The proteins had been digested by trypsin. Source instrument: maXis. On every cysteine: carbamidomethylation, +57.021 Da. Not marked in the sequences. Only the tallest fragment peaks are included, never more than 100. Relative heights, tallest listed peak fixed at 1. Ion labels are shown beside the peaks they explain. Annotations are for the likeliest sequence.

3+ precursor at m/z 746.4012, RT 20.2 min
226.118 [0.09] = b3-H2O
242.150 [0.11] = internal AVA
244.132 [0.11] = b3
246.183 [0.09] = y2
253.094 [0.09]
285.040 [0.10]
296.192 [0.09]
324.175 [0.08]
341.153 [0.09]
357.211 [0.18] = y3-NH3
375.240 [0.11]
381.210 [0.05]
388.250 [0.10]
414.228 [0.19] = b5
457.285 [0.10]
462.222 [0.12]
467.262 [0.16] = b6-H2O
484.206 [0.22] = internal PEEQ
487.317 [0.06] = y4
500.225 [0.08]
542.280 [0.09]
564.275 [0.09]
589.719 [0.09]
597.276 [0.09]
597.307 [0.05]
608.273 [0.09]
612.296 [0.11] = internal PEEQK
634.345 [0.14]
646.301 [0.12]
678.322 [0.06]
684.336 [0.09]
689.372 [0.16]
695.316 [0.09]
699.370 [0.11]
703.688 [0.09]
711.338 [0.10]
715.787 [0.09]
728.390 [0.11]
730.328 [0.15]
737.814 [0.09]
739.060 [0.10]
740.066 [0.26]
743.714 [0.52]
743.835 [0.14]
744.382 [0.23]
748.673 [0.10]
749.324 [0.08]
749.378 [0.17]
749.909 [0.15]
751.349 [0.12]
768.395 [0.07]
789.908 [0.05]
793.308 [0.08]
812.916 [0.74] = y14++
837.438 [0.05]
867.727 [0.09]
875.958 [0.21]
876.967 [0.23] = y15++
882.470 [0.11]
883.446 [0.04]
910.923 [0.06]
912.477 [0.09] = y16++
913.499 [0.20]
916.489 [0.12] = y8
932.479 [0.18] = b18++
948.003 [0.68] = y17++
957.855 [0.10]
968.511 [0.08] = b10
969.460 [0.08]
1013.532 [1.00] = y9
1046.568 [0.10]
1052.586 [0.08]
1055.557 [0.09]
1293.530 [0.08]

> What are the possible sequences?
* ATAVAAKPEEQKPNSNNIQVK, 99%